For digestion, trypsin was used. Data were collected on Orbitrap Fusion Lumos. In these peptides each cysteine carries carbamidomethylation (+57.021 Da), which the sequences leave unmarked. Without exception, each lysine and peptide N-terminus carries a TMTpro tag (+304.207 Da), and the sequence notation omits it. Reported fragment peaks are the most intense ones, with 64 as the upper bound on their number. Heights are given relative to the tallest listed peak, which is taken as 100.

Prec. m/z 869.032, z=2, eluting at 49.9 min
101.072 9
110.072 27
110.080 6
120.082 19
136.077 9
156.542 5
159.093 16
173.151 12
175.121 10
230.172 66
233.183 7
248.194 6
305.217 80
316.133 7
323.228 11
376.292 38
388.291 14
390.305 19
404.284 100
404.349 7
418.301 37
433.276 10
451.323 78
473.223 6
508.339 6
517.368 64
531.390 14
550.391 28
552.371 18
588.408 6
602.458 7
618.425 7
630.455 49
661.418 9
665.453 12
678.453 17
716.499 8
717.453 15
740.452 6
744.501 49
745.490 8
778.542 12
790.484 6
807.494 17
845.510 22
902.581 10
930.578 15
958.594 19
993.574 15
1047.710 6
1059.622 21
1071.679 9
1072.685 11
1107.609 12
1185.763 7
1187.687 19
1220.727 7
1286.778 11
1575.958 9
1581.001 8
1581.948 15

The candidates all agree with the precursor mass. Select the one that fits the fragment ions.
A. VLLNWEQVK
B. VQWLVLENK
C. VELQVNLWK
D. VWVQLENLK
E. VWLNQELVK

The answer is A.

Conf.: 99%
Ion assignments: b1 404.284; tag ion 305.217; y1 451.323; b2 517.368; b3 630.455; b4 744.501; a1 376.292; y2 550.391; b6 1059.622; b7 1187.687; y4 807.494; y3 678.453; immonium W 159.093; b5 930.578; y5 993.574; y6 1107.609; a5 902.581; immonium Q 101.072; y3-NH3 661.418; a4 716.499; int WE 316.133; a3 602.458